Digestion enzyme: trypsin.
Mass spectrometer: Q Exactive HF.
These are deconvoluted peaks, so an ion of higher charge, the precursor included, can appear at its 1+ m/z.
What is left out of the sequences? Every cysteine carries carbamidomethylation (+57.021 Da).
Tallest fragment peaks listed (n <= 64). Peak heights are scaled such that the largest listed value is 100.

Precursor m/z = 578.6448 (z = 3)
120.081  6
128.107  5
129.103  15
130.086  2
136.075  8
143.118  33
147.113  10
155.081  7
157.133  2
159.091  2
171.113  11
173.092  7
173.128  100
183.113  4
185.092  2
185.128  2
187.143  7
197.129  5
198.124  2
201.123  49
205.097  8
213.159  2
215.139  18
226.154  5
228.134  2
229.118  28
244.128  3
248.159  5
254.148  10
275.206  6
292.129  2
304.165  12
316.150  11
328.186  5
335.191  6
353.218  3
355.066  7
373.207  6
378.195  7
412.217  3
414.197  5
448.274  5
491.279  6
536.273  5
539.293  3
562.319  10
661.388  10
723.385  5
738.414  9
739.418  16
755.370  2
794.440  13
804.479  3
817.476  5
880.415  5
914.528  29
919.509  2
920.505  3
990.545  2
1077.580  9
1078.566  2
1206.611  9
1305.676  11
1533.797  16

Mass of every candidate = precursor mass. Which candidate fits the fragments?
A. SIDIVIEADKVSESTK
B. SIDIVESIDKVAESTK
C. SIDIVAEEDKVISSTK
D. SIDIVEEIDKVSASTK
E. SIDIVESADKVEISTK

Candidate E, SIDIVESADKVEISTK. In terms of matched b and y ions, the counts are 8 for A, 11 for B, 8 for C, 10 for D and 14 for E.

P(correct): 99%
Peak labels: 173.13 = a(2); 201.12 = b(2); 229.12 = internal-ID; 1533.80 = y(14); 129.10 = y(1)-H2O; 316.15 = b(3); 1305.68 = y(12); 147.11 = y(1); 1077.58 = y(10); 1206.61 = y(11); 335.19 = y(3); 248.16 = y(2); 448.27 = y(4); 328.19 = internal-DIV; 183.11 = b(2)-H2O; 804.48 = y(7); 244.13 = internal-DK; 539.29 = y(10) 2+; 213.16 = internal-IV; 919.51 = y(8); 130.09 = y(1)-NH3; 990.55 = y(9)